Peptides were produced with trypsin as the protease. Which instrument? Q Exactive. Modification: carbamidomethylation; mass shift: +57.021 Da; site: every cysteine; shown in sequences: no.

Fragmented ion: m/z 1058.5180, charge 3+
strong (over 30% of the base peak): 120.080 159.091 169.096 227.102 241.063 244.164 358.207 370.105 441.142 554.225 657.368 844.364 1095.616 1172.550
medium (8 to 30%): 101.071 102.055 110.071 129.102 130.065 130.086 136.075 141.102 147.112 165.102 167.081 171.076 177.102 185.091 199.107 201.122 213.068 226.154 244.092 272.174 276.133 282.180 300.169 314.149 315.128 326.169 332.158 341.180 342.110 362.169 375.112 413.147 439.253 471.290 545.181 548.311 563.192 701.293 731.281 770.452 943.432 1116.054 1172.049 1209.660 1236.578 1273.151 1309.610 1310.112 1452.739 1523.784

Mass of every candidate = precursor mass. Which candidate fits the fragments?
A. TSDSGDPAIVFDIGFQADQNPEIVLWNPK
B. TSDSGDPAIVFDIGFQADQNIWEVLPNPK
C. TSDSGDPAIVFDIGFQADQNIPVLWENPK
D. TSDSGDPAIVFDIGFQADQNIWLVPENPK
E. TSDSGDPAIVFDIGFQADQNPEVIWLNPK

Choose E, TSDSGDPAIVFDIGFQADQNPEVIWLNPK.

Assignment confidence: 0.99
Interpreted peaks: 120.080 [imm(F)], 244.164 [y2], 1095.616 [y9], 657.368 [y5], 227.102 [int PE], 844.364 [b9], 358.207 [y3], 169.096 [int PA], 159.091 [imm(W)], 326.169 [int PEV], 129.102 [y1-H2O], 563.192 [b6], 147.112 [y1], 770.452 [y6], 943.432 [b10], 102.055 [imm(E)], 282.180 [int PAI], 101.071 [imm(Q)], 731.281 [b8], 171.076 [b2-H2O], 199.107 [int PE-CO], 300.169 [int IW], 276.133 [int FQ], 471.290 [y4], 1209.660 [y10], 141.102 [int PA-CO], 548.311 [y9++], 341.180 [y3-NH3], 362.169 [int VFD], 545.181 [b6-H2O], 1523.784 [y13], 1452.739 [y12], 226.154 [y2-H2O], 439.253 [int PEVI], 375.112 [int DSGD], 244.092 [int DQ], 272.174 [int IW-CO], 130.086 [y1-NH3], 315.128 [int QAD], 1116.054 [y19++]